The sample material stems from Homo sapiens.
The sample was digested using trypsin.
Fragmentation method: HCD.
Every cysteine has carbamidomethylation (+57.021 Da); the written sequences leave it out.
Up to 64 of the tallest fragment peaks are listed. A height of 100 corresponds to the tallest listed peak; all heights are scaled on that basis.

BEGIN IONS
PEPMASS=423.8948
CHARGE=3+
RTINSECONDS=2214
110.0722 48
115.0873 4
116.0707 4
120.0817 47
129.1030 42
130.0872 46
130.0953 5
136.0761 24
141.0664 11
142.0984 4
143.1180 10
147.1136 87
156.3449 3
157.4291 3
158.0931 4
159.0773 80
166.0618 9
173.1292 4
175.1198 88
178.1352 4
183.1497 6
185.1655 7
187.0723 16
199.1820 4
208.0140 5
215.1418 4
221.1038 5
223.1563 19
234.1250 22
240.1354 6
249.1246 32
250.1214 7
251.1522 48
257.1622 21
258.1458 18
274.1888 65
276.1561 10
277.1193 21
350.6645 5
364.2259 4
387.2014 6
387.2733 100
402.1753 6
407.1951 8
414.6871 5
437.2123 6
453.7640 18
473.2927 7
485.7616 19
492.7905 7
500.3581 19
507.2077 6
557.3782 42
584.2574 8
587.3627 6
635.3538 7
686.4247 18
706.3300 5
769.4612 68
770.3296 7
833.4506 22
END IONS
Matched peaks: 175.1198 = y1+ +R, 274.1888 = y2+ +V, 387.2733 = y3+ +I, 500.3581 = y4+ +L, 557.3782 = y5+ +G, 686.4247 = y6+ +E, 833.4506 = y7+ +M[Oxidation], 485.7616 = y8++ +H, 187.0723 = b2+ +DA, 437.2123 = b4+ +LH, 584.2574 = b5+ +M[Oxidation], 158.0931 = y1-NH3+, 257.1622 = y2-NH3+, 769.4612 = y7-CH4SO+, 453.7640 = y8-CH4SO++, 159.0773 = a2+, 223.1563 = int(LH-CO), 251.1522 = int(LH), 110.0722 = immonium H
Possible peptides:
  DALHM[Oxidation]EGLIVR | almost certain, 99%
Formula: C54H92N16O17S; Theoretical neutral mass: 1268.6547 Da; Error: +6.2 ppm; Cleavages seen: 9 of 10; Species: Homo sapiens